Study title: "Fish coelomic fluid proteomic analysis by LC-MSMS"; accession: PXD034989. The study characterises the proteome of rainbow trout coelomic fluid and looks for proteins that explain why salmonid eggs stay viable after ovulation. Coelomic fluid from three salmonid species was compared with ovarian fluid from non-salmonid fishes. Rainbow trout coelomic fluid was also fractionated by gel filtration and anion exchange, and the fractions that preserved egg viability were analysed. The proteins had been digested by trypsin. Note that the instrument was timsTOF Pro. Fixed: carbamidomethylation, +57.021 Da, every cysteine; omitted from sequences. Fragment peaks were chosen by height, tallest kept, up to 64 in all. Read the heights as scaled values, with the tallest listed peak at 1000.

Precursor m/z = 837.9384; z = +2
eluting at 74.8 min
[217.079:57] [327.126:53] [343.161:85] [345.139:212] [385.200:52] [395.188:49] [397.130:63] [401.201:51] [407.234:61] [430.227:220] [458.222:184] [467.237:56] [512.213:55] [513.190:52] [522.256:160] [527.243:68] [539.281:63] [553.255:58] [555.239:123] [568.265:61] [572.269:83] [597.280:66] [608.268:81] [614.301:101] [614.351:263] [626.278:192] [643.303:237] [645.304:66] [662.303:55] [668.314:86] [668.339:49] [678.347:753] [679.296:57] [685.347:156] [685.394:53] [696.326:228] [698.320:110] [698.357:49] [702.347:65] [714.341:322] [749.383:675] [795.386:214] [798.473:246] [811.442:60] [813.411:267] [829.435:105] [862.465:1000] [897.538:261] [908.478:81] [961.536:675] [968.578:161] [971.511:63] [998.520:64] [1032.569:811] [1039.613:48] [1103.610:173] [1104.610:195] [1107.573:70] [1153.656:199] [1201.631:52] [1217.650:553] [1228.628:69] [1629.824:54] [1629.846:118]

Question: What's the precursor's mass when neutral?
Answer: M = (m/z − 1.00728) × 2 = 1673.862 Da.

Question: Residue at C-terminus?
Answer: K (lysine).

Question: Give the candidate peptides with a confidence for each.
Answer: GATDINAAVLAGVDM[Oxidation]IK, firm, 99%

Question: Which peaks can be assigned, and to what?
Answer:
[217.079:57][?] [327.126:53][b4-H2O] [343.161:85][internal-DIN] [345.139:212][b4] [385.200:52][?] [395.188:49][?] [397.130:63][?] [401.201:51][internal-ATDI] [407.234:61][y3] [430.227:220][a5] [458.222:184][b5] [467.237:56][?] [512.213:55][?] [513.190:52][?] [522.256:160][y4] [527.243:68][?] [539.281:63][?] [553.255:58][?] [555.239:123][b6-NH3] [568.265:61][?] [572.269:83][b6] [597.280:66][?] [608.268:81][?] [614.301:101][?] [614.351:263][y6-CH4SO] [626.278:192][b7-NH3] [643.303:237][b7] [645.304:66][?] [662.303:55][?] [668.314:86][?] [668.339:49][?] [678.347:753][y6] [679.296:57][?] [685.347:156][?] [685.394:53][?] [696.326:228][b8-H2O] [698.320:110][?] [698.357:49][?] [702.347:65][?] [714.341:322][b8] [749.383:675][y7] [795.386:214][?] [798.473:246][y8-CH4SO] [811.442:60][?] [813.411:267][b9] [829.435:105][prec-NH3++] [862.465:1000][y8] [897.538:261][y9-CH4SO] [908.478:81][b10-H2O] [961.536:675][y9] [968.578:161][y10-CH4SO] [971.511:63][?] [998.520:64][?] [1032.569:811][y10] [1039.613:48][y11-CH4SO] [1103.610:173][y11] [1104.610:195][y11 isotope] [1107.573:70][?] [1153.656:199][y12-CH4SO] [1201.631:52][?] [1217.650:553][y12] [1228.628:69][?] [1629.824:54][?] [1629.846:118][?]